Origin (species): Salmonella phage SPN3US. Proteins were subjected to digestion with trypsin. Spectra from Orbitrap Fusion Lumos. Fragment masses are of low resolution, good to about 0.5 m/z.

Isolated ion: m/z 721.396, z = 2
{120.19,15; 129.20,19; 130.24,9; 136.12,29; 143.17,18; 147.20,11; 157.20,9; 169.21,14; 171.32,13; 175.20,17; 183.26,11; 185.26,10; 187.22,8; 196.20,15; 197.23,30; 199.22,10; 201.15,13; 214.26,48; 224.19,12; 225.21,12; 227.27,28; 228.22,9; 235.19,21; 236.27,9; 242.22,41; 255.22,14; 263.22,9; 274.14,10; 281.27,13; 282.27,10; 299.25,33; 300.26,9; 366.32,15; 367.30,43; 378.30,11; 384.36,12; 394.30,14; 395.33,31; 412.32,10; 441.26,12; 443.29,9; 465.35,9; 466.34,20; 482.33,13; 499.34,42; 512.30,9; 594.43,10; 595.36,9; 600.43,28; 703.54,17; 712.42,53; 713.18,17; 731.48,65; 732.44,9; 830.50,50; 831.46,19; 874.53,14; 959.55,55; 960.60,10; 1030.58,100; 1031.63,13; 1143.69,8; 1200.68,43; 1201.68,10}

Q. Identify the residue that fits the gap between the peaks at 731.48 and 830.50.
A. Measured gap 99.02 versus residue mass 99.07: a match to valine (V).

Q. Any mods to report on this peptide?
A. No modification to report.

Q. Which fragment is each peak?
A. y1 +R 175.20, y5 499.34, y6 +T 600.43, y7 +M 731.48, y7(2+) 366.32, y8 +V 830.50, y9 +E 959.55, y10 +A 1030.58, y11 +I 1143.69, y12 +G 1200.68, b2 +QL 242.22, b3 +G 299.25, b4 +I 412.32, y1-18 157.20, y5-17 482.33, b2-18 224.19, b3-18 281.27, b4-18 394.30, b4-17 395.33, b5-18 465.35, b5-17 466.34, b6-18 594.43, a2 214.26, a4 or y4-18 384.36, precursor-18(2+) 712.42, y7 isotope 732.44, y8 isotope 831.46, y9 isotope 960.60, y10 isotope 1031.63, y12 isotope 1201.68

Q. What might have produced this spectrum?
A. QLGIAEVMTPGGIR (prob. 99%)

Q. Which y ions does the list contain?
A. y1, y5, y6, y7, y8, y9, y10, y11 and y12.